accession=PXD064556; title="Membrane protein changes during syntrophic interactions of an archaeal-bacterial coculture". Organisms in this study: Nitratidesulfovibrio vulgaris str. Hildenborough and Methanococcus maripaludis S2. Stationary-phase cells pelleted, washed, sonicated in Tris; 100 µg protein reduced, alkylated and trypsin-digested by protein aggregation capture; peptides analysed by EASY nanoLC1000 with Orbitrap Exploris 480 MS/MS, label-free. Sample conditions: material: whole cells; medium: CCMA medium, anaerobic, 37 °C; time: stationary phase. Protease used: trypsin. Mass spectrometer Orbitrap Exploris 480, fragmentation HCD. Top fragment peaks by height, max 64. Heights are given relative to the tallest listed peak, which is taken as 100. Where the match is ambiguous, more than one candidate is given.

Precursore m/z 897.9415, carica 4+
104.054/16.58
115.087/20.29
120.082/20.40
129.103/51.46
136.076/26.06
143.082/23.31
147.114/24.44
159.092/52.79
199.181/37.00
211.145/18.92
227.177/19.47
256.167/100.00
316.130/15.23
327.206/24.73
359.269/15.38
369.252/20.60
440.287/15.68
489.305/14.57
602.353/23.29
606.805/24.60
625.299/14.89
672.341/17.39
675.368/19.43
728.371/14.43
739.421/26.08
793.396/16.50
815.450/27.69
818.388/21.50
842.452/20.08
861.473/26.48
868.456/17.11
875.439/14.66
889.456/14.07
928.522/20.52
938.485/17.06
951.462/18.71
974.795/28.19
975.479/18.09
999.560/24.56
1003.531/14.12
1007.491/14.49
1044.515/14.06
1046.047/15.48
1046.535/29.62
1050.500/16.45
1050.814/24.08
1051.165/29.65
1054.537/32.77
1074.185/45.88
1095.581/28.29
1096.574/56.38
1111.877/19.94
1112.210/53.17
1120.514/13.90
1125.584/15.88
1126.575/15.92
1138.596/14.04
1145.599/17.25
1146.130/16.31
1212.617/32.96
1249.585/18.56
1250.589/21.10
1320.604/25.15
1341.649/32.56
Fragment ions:
y1	147.11
y3	359.27
y6	602.35
y7	739.42
y8	868.46
y9	1054.54
y10	1125.58
y11	1212.62
y11²⁺	606.81
y12	1341.65
y14²⁺	793.40
y23²⁺	1250.59
y28³⁺	1007.49
y29³⁺	1050.50
y30³⁺	1074.19
y31³⁺	1111.88
b2	143.08
b3	256.17
b4	369.25
b5	440.29
y1-H2O	129.10
a2	115.09
int II-CO	199.18
int II	227.18
int WE	316.13
immonium M	104.05
immonium W	159.09
y31³⁺ isotope	1112.21
Proposed peptide: AAIIAEVGLNHGGDADLAWEMIESAWEHGADLVK
Certainty: 0.90
Alternatives: none found
Modifications: none
Molecular formula: C159H242N42O51S
Calculated mass: 3587.7355 Da
Intensity explained: 52%
Cleavages seen: 16 of 33
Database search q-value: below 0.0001
Protein: NeuB family protein (DVU_3008, Q726U8)
Observed mass: 3587.737 Da
Probably co-isolated: AMLQDIAVLTGGQVVSEDMGIKLENISVADLGTAK [z=4] - y5 489.31, b6 672.34, y7 675.37, b8 842.45, y9 861.47